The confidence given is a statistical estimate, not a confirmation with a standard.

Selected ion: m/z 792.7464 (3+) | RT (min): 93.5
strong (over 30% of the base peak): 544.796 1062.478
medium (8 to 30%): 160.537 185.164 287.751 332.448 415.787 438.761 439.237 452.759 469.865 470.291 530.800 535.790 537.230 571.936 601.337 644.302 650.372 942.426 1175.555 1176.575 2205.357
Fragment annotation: 1062.48: y9, 544.80: b10²⁺, 1175.56: y10, 601.34: b11²⁺, 537.23: y4, 535.79: b10-H2O²⁺, 650.37: b6
Potential peptides:
1) GQHTIILSTHILPEVEATC(+57.02)EK	very likely, 90%
PTMs: carbamidomethylation on C19
Monoisotopic mass: 2375.2155 Da
Error: +0.8 ppm
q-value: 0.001
Order not fixed by the main ion series: G1-I6, L7-H10, P13-A17, T18-K21

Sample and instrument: Digested with trypsin. Fragmentation = HCD.